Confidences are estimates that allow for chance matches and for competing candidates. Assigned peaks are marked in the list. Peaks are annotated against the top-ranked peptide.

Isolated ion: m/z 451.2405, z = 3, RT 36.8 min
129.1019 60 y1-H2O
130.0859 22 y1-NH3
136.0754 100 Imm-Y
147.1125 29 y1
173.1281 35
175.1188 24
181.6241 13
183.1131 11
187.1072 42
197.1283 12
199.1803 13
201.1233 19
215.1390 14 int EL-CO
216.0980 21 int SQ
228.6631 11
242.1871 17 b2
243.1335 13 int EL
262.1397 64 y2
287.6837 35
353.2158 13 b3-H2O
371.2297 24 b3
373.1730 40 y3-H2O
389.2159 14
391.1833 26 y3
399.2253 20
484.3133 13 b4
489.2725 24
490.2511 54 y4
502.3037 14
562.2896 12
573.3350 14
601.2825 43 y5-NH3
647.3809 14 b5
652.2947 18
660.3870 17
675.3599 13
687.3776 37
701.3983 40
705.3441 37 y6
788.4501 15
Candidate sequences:
- LKELYSQVEDK, 0.99
Modifications: none
Chemical formula: C60H98N14O21
Monoisotopic mass: 1350.7031 Da
Mass error: -2.5 ppm
Share of listed intensity explained: 57%
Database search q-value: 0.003
Order not fixed by the main ion series: L1-K2, S6-Q7

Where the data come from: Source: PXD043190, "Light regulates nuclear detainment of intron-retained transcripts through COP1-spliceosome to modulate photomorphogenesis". The sample was obtained from Arabidopsis thaliana. Sample conditions: genotype: DCS2 overexpression (YFP tag); treatment: immunoprecipitation bait DCS2 (YFP tag). Enzyme used for proteolysis: trypsin. Spectra were acquired by HCD fragmentation; the instrument was Orbitrap Fusion.